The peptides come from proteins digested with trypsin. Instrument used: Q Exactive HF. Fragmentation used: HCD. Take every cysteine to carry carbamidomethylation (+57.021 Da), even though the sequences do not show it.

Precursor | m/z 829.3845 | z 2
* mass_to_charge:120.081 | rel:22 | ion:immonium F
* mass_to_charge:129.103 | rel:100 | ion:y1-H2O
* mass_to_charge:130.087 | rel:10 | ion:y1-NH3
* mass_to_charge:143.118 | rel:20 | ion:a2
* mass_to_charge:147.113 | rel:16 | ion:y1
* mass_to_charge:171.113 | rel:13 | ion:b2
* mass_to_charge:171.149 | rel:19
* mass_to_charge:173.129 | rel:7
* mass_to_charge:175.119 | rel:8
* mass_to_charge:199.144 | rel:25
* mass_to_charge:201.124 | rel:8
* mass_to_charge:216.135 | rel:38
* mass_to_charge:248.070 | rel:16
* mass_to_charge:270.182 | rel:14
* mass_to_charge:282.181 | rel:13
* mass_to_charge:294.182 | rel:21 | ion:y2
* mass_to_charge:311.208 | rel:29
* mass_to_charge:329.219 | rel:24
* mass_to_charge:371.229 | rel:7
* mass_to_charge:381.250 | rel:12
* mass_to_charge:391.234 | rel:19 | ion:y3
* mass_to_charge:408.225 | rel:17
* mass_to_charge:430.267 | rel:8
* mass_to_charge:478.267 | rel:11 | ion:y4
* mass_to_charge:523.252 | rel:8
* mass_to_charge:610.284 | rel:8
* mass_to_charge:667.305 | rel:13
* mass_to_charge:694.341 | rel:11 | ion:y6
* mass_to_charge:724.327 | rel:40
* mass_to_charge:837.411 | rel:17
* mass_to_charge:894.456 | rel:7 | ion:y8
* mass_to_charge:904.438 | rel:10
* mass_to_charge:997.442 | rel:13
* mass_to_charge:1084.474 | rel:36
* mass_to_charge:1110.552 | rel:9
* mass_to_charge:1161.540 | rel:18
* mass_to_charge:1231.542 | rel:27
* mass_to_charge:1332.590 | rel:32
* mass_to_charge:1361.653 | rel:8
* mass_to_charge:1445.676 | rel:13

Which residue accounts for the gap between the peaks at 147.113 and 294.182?
Gap: 147.069 | Match: phenylalanine (F) | Residue mass: 147.068

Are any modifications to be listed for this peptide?
No, none.

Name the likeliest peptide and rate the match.
1. GISCMNTTVSESPFK	high

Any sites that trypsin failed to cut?
Zero missed sites.

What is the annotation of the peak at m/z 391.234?
m/z 391.234: y3, the last 3 residues (PFK), charge 1+.

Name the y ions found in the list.
y1, y2, y3, y4, y6 and y8.